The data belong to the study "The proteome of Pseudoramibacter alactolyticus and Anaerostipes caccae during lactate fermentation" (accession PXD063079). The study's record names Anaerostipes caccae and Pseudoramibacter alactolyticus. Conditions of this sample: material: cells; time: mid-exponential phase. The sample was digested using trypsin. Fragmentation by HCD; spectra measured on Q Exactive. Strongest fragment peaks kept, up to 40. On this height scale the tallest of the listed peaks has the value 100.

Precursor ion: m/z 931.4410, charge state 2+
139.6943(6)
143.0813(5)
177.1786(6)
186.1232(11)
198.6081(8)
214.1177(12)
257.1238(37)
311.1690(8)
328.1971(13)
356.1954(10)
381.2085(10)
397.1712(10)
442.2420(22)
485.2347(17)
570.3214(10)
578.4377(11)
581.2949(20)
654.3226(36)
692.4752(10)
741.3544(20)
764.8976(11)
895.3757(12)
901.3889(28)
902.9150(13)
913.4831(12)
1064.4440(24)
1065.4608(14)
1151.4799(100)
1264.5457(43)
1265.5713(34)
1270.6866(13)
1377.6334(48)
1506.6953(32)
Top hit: AANVELISYC[Carbamidomethyl]SPDHGTK
P(correct): 99%
Mass error: -0.1 ppm; Explained intensity: 72%; From protein: BMC domain protein (HMP0721_2479, E6MKE3); Organism: Pseudoramibacter alactolyticus; Order taken from the database: P12-D13, H14-K17
Fragment assignments:
139.6943(6) ?
143.0813(5) b2+
177.1786(6) ?
186.1232(11) int NV-CO
198.6081(8) ?
214.1177(12) int NV
257.1238(37) b3+
311.1690(8) ?
328.1971(13) a4+
356.1954(10) b4+
381.2085(10) ?
397.1712(10) ?
442.2420(22) y4+
485.2347(17) b5+
570.3214(10) ?
578.4377(11) ?
581.2949(20) b6-NH3+
654.3226(36) y6+
692.4752(10) ?
741.3544(20) y7+
764.8976(11) ?
895.3757(12) ?
901.3889(28) y8+
902.9150(13) ?
913.4831(12) ?
1064.4440(24) y9+
1065.4608(14) ?
1151.4799(100) y10+
1264.5457(43) y11+
1265.5713(34) ?
1270.6866(13) ?
1377.6334(48) y12+
1506.6953(32) y13+